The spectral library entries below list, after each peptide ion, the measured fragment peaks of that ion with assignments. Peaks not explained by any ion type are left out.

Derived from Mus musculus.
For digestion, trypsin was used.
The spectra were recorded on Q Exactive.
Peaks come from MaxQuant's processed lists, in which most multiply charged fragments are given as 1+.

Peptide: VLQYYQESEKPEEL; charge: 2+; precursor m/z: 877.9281
132.102 11 y1
136.076 100 imm. Y
185.165 88 a2
199.072 6 int. ES-H2O
199.108 23 int. PE-CO
213.160 55 b2
217.082 4 int. ES
226.155 4 int. KP
227.103 49 int. PE
242.150 53 int. LQ
243.135 37 y2-H2O
258.108 30 int. QE
264.135 50 int. QY-CO
292.129 67 int. QY
299.140 13 int. YY-CO
327.132 9 int. YY
341.219 60 b3
345.141 7 int. QES
355.200 6 int. EKP
356.146 55 int. PEE
421.172 6 int. YQE
455.193 20 int. QYY
469.226 5 y4-H2O
484.243 4 int. EKPE
487.240 88 y4
504.281 5 b4
615.337 32 y5
960.448 15 y8
1071.493 6 y9-NH3
1414.626 6 y11
Confidence: confident, 99%